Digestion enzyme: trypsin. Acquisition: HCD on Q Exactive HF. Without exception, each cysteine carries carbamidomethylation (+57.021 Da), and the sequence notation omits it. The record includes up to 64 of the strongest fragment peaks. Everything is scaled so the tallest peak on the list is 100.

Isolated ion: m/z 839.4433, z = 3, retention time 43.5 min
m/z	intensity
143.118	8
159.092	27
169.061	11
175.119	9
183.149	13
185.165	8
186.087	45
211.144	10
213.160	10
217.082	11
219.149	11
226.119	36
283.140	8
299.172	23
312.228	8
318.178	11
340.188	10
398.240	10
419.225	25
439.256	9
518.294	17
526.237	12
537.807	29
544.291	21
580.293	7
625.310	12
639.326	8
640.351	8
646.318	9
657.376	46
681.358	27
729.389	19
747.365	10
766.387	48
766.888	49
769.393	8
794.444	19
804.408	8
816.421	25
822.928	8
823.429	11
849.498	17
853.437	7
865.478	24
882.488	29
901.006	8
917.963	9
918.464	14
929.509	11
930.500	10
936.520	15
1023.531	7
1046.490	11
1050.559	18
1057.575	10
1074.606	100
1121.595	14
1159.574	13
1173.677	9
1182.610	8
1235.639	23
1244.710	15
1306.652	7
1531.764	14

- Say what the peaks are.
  [(318.178, "y3"), (419.225, "y4"), (518.294, "y5"), (681.358, "y6"), (794.444, "y7"), (865.478, "y8"), (936.520, "y9"), (1050.559, "y10"), (1121.595, "y11"), (1235.639, "y12"), (544.291, "b5"), (657.376, "b6"), (882.488, "b8"), (1182.610, "b10"), (226.119, "b2-NH3"), (640.351, "b6-NH3"), (625.310, "internal-PQWNV"), (159.092, "Imm-W")]

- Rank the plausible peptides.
  KNAMVLPQWNVNANAALYVTNGK
P(correct): 99%

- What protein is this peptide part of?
  12S seed storage protein CRB (CRB, P15456), residues 325 to 347.

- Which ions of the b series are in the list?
  b5, b6, b8 and b10.